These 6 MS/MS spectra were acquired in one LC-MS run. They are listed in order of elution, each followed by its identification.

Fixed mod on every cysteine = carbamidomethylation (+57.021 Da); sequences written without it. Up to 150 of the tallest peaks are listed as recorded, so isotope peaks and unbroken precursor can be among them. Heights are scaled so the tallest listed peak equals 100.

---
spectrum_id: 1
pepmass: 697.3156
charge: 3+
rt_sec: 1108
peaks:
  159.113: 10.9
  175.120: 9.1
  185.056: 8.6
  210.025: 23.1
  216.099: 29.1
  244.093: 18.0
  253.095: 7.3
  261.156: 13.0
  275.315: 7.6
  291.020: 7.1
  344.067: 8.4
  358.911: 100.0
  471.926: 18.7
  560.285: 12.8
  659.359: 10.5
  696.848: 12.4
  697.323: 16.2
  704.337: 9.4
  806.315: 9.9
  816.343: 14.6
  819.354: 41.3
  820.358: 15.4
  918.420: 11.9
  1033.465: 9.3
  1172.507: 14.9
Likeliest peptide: NEIDKLDNDDVDNNNTNK
How sure: 0.90
Share of listed intensity explained: 37%
Marked peaks:
a2+	216.099
b2+	244.093
y2+	261.156
y6+	704.337
y7+	819.354
y7+ isotope	820.358
y8+	918.420
y9+	1033.465
b10+	1172.507

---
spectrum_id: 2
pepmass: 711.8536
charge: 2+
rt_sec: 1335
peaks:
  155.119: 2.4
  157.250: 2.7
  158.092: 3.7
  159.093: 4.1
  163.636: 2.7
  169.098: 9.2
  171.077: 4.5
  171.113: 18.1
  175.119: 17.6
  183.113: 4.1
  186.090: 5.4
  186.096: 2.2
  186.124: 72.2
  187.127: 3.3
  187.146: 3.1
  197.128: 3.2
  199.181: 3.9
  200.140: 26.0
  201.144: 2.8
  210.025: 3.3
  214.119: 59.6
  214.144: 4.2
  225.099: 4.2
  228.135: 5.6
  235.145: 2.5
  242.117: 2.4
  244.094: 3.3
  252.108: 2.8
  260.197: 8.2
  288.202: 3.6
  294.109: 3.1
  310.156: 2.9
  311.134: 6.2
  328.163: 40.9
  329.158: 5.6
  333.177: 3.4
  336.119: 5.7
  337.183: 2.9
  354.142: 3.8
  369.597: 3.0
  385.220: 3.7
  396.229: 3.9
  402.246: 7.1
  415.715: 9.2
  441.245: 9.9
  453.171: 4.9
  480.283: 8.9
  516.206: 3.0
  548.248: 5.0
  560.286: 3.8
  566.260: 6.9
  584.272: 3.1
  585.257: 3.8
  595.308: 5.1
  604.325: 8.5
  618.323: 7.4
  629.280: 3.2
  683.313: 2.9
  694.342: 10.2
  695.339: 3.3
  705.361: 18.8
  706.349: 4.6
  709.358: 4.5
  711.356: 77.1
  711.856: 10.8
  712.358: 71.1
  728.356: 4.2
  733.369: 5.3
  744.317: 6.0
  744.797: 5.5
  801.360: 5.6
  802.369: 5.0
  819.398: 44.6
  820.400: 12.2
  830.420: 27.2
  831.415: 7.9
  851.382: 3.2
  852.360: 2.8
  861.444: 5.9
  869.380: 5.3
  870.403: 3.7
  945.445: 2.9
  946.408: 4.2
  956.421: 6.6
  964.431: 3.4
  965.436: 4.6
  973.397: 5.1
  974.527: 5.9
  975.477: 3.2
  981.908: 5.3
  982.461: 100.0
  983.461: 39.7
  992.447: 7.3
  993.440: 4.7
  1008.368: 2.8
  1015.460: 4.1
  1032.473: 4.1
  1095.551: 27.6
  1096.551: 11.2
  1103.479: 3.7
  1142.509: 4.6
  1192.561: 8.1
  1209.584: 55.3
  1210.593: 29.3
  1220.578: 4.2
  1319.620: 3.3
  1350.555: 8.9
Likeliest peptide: NVNIYNSSENIR
How sure: 0.99
Share of listed intensity explained: 54%
Marked peaks:
y1-NH3+	158.092
y1+	175.119
a2+	186.124
a2+ isotope	187.127
int NI-CO	200.140
int NI-CO isotope	201.144
b2+	214.119
int NI	228.135
int EN	244.094
y2+	288.202
b3-NH3+	311.134
b3+	328.163
y3-NH3+	385.220
y3+	402.246
b4+	441.245
y5+	618.323
y6+	705.361
parent++	711.856
y7+	819.398
y7+ isotope	820.400
y8-NH3+	965.436
y8+	982.461
y8+ isotope	983.461
y9+	1095.551
y9+ isotope	1096.551
y10-NH3+	1192.561
y10+	1209.584
y10+ isotope	1210.593
Likely also present: NADNKEELTSSDPEGQIMR (3+), giving b2+ 186.090, y5+ 604.325, y6+ 733.369, y7+ 830.420, y8+ 945.445

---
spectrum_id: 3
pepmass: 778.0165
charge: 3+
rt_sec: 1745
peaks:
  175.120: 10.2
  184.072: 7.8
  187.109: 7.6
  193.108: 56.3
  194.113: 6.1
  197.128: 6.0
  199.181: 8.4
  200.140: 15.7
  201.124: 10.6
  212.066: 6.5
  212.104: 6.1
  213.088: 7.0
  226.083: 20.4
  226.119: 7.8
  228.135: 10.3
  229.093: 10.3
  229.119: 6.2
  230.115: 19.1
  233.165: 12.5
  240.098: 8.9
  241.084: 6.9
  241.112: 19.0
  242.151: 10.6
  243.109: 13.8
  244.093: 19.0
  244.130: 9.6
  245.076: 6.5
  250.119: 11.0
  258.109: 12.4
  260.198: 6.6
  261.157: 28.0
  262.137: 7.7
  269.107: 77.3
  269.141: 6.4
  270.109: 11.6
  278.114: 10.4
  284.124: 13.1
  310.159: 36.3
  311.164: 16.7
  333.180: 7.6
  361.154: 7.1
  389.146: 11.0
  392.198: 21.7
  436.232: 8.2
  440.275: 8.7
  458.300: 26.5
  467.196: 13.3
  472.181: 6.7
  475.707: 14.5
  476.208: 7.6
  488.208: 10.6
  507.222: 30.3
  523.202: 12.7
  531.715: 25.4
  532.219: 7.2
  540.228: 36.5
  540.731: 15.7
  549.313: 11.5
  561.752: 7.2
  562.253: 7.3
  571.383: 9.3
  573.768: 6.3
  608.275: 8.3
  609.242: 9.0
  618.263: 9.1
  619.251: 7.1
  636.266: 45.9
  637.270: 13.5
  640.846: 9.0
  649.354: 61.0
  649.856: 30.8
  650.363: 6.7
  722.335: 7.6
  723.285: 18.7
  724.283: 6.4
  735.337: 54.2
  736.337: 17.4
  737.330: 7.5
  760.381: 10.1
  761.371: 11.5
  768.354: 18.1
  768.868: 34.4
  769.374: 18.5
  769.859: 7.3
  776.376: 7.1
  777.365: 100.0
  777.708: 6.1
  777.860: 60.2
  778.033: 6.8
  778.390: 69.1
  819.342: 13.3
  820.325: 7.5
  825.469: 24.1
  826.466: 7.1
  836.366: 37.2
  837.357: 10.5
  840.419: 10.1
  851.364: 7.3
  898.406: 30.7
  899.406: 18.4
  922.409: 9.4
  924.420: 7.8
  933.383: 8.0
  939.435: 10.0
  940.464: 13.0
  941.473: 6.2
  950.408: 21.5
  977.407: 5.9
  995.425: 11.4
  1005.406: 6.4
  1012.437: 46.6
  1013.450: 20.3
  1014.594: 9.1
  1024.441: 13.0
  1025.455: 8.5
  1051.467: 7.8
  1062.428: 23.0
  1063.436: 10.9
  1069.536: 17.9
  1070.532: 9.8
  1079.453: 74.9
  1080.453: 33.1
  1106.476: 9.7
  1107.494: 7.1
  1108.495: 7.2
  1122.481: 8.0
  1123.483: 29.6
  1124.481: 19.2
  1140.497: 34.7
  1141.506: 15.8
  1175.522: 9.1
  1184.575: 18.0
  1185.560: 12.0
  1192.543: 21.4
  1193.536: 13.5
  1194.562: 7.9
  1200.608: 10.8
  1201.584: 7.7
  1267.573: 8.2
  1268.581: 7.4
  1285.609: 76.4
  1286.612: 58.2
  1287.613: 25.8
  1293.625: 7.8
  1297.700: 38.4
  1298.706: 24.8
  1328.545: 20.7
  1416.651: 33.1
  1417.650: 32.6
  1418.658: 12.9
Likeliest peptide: NNNEHNINEIQNYVEDMNK
How sure: 0.99
Share of listed intensity explained: 43%
Marked peaks:
int NI-CO	200.140
int VE-CO	201.124
b2-NH3+	212.066
int NE-H2O	226.083
int NI	228.135
b2+	229.093
int VE	229.119
int IQ	242.151
int QN	243.109
int NE	244.093
y2-NH3+	244.130
int ED	245.076
int NY-CO	250.119
y2+	261.157
int NY	278.114
y3+	392.198
b8-NH3++	467.196
b4+	472.181
b8++	475.707
b8++ isotope	476.208
y4+	507.222
b9-NH3++	531.715
b9-NH3++ isotope	532.219
b9++	540.228
b9++ isotope	540.731
y9-H2O++	561.752
y9-H2O++ isotope	562.253
b5+	609.242
y5-H2O+	618.263
y5-NH3+	619.251
y5+	636.266
y5+ isotope	637.270
b6+	723.285
b6+ isotope	724.283
y6+	735.337
y6+ isotope	736.337
b7-NH3+	819.342
b7+	836.366
y7+	898.406
y7+ isotope	899.406
y15-NH3++	922.409
b8-NH3+	933.383
b8+	950.408
y8-NH3+	995.425
y8+	1012.437
b9-NH3+	1062.428
b9-NH3+ isotope	1063.436
b9+	1079.453
b9+ isotope	1080.453
y9-H2O+	1122.481
y9-NH3+	1123.483
y9-NH3+ isotope	1124.481
y9+	1140.497
y9+ isotope	1141.506
b10-NH3+	1175.522
b10+	1192.543
b10+ isotope	1193.536
b12-H2O+	1416.651
b12-H2O+ isotope	1417.650
b12-H2O+ 2nd isotope	1418.658
Likely also present: HMTDEDYILFNR (2+), giving y1+ 175.120, b2+ 269.107, y3+ 436.232, y4+ 549.313, y6+ 825.469, b8+ 1005.406, y8+ 1069.536, y10+ 1285.609

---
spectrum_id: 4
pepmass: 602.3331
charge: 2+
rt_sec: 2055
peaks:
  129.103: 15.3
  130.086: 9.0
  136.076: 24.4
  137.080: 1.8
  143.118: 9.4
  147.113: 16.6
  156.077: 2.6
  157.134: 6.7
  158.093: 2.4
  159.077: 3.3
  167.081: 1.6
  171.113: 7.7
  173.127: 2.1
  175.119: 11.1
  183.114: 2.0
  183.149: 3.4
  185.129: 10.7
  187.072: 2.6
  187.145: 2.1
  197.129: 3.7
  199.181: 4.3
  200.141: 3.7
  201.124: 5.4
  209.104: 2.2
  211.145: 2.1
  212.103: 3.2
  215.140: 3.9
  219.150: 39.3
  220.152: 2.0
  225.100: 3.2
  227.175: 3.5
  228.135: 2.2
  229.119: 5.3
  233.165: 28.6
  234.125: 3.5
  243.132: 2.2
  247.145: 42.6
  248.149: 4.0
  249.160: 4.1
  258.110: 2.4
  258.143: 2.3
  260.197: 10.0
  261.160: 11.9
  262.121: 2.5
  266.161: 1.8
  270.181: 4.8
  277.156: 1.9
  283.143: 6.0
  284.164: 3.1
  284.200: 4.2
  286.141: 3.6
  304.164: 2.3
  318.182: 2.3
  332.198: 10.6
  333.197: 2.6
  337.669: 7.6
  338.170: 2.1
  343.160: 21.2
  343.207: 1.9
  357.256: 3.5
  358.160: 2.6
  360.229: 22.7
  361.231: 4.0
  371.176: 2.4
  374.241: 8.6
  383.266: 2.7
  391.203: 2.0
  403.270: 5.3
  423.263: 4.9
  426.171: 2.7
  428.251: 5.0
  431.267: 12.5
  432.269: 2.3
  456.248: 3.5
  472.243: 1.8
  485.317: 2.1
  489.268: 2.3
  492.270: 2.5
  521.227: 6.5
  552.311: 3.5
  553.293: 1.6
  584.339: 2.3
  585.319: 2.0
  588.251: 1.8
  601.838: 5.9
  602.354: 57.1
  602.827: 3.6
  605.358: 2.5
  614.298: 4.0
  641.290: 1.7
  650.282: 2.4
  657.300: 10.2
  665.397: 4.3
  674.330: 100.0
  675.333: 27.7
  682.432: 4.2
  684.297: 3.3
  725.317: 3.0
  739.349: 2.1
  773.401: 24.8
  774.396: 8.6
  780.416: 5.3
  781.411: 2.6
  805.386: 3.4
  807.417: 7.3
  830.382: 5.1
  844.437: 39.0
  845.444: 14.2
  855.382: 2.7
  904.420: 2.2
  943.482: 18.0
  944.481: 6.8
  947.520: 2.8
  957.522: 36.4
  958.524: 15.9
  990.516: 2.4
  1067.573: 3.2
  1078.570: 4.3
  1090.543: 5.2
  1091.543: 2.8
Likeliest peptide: VFLAVPLCER
How sure: 0.99
Share of listed intensity explained: 53%
Marked peaks:
int LA-CO	157.134
y1-NH3+	158.093
y1+	175.119
int PL-CO	183.149
int LA	185.129
int VP	197.129
int PL	211.145
a2+	219.150
a2+ isotope	220.152
int FL-CO	233.165
b2+	247.145
b2+ isotope	248.149
int FL	261.160
int LAV	284.200
y2+	304.164
int FLA	332.198
int FLA isotope	333.197
y5++	337.669
y5++ isotope	338.170
b3+	360.229
b3+ isotope	361.231
int PLC	371.176
a4+	403.270
b4+	431.267
b4+ isotope	432.269
y5-NH3+	657.300
y5+	674.330
y5+ isotope	675.333
y6+	773.401
y7+	844.437
y7+ isotope	845.444
y8+	957.522
y8+ isotope	958.524
Likely also present: VADALTNAVAHVDDM(+15.99)PNALSALSDLHAHK (5+), giving y1+ 147.113, b2+ 171.113, b3+ 286.141, y4+ 492.270, y5+ 605.358, y7+ 807.417, y10+ 1078.570

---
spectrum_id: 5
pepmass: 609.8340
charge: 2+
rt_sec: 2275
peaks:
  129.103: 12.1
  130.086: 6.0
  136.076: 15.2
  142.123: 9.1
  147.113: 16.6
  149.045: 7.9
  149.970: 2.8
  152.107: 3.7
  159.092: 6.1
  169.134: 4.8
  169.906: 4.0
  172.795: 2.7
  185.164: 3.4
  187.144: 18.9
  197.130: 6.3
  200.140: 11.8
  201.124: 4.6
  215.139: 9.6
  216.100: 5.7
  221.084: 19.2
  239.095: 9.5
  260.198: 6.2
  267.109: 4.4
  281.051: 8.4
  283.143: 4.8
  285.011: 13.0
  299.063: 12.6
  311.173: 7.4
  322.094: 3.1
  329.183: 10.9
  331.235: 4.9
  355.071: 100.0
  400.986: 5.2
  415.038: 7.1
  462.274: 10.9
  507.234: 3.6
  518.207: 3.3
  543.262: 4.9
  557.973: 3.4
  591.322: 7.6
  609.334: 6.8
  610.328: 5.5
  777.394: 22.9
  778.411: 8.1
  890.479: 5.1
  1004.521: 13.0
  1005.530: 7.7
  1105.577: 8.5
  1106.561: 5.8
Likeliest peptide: LTNLWEMALK
How sure: 0.99
Share of listed intensity explained: 38%
Marked peaks:
y1-H2O+	129.103
y1-NH3+	130.086
y1+	147.113
immonium W	159.092
a2+	187.144
b2-H2O+	197.130
b2+	215.139
y2+	260.198
b3-H2O+	311.173
b3+	329.183
y3+	331.235
y4+	462.274
int WEMA	518.207
y5+	591.322
y6+	777.394
y7+	890.479
y8+	1004.521
y8+ isotope	1005.530
y9+	1105.577

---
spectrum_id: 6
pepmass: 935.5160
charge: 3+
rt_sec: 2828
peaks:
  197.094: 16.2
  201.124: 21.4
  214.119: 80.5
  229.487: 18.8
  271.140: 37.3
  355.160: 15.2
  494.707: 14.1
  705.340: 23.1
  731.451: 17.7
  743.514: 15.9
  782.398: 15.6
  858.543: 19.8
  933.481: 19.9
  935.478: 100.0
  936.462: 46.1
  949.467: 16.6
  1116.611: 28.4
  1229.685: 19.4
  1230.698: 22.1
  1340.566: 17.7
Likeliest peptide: NVGFPEQVHNLNILLEEDIGTLVIK
How sure: 0.90
Share of listed intensity explained: 45%
Marked peaks:
b2-NH3+	197.094
b2+	214.119
b3+	271.140
int PEQ	355.160
y7+	743.514
y8+	858.543
y10+	1116.611
y11+	1229.685
y11+ isotope	1230.698

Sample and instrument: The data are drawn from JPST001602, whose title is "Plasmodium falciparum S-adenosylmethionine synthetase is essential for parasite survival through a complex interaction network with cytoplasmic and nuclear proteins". Sample conditions: organism: Plasmodium falciparum; strain: NF54; extract: streptavidin pull-down of biotinylated proteins; method: nanoLC-MS/MS Orbitrap Exploris 480 DDA positive mode. Protein digestion was performed with trypsin. The experiment used HCD for fragmentation.